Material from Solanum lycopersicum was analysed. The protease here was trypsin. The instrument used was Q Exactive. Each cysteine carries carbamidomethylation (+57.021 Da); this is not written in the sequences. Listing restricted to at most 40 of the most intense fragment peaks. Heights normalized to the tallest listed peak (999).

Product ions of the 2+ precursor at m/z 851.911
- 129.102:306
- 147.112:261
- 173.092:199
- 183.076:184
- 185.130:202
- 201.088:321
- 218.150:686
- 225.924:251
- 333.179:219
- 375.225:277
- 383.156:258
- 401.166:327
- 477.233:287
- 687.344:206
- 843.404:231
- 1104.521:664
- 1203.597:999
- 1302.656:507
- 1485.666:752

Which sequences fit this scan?
EAEAVVEDERIEDAK
Posterior probability: 99%

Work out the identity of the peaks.
129.102 = y1-H2O; 147.112 = y1; 173.092 = a2; 183.076 = b2-H2O; 201.088 = b2; 218.150 = y2; 333.179 = y3; 383.156 = b4-H2O; 401.166 = b4; 687.344 = y12^2; 843.404 = precursor-NH3^2; 1104.521 = y9; 1203.597 = y10; 1302.656 = y11; 1485.666 = b13

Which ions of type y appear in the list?
y1, y2, y3, y9, y10, y11 and y12.

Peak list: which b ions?
b2, b4 and b13.

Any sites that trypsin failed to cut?
1, namely after R10.

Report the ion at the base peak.
The peak at m/z 1203.597 is y10: the last 10 residues (VEDERIEDAK), charge 1+.